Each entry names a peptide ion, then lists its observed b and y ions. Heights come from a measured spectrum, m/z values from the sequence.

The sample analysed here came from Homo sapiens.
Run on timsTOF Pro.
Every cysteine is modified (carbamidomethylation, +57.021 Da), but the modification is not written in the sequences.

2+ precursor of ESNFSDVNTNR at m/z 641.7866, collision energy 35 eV
390.210 72 y(3)
504.252 66 y(4)
603.321 75 y(5)
718.348 100 y(6)
805.380 88 y(7)
952.448 91 y(8)
1066.491 51 y(9)

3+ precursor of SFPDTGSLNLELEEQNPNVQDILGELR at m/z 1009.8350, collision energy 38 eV
474.267 57 y(4)
548.235 69 b(5)
587.351 61 y(5)
605.257 31 b(6)
627.346 57 y(11)^2+
684.367 84 y(12)^2+
692.289 7 b(7)
805.373 46 b(8)
815.462 8 y(7)
877.439 55 y(15)^2+
933.981 26 y(16)^2+
943.521 43 y(8)
1032.500 37 b(10)
1161.542 56 b(11)
1168.608 7 y(20)^2+
1253.685 25 y(11)
1397.199 100 y(25)^2+

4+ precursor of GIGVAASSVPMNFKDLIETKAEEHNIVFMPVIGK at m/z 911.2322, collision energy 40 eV
228.134 86 b(3)
327.203 75 b(4)
469.277 100 b(6)
513.340 42 y(5)
556.309 49 b(7)
644.380 53 y(6)
791.448 58 y(7)
890.517 56 y(8)
1474.736 9 b(15)

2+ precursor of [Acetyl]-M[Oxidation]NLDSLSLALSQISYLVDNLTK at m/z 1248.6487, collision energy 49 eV
248.160 19 y(2)
417.180 65 b(3)
475.287 14 y(4)
532.207 36 b(4)
590.314 100 y(5)
619.239 21 b(5)
689.383 42 y(6)
732.323 52 b(6)
802.467 31 y(7)
819.355 28 b(7)
932.439 38 b(8)
965.530 4 y(8)
1003.477 20 b(9)
1052.562 43 y(9)
1116.561 17 b(10)
1165.646 25 y(10)
1203.593 36 b(11)
1293.705 19 y(11)
1380.737 19 y(12)
1493.821 20 y(13)

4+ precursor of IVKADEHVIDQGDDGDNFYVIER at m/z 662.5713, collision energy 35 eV
417.246 93 y(3)
516.314 94 y(4)
560.803 84 b(10)^2+
653.344 69 b(12)^2+
679.377 56 y(5)
768.370 98 b(14)^2+
793.420 40 b(7)
826.446 54 y(6)
892.489 100 b(8)
911.416 50 b(17)^2+
984.950 77 b(18)^2+

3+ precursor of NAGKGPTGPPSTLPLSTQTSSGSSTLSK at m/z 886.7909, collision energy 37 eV
347.229 100 y(3)
533.270 68 b(12)^2+
535.309 53 y(5)
589.812 72 b(13)^2+
679.362 52 y(7)
683.347 47 b(8)
740.878 63 y(15)^2+
766.394 21 y(8)
797.420 41 y(16)^2+
852.949 7 b(18)^2+
853.426 60 y(9)
903.473 79 b(19)^2+
954.474 49 y(10)
964.485 37 b(11)
1017.023 72 y(21)^2+
1065.532 58 b(12)
1178.616 31 b(13)
1183.580 16 y(12)
1270.612 17 y(13)
1480.749 58 y(15)

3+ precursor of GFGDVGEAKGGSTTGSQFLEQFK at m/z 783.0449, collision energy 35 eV
377.146 18 b(4)
476.214 20 b(5)
551.282 29 y(4)
582.270 5 b(13)^2+
592.801 43 y(10)^2+
643.325 51 y(11)^2+
664.366 28 y(5)
686.841 52 y(12)^2+
768.850 53 b(17)^2+
843.428 64 y(16)^2+
936.460 100 y(18)^2+
975.453 19 b(11)
985.995 62 y(19)^2+
1026.526 32 y(8)
1072.019 31 y(21)^2+

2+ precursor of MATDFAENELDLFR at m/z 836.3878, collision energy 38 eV
304.133 44 b(3)
322.187 79 y(2)
419.159 59 b(4)
435.271 30 y(3)
550.298 100 y(4)
566.228 75 b(5)
663.382 67 y(5)
766.308 74 b(7)
792.425 45 y(6)
906.468 70 y(7)
1035.510 62 y(8)
1106.548 38 y(9)
1122.477 40 b(10)
1253.616 40 y(10)
1368.643 23 y(11)
1469.691 75 y(12)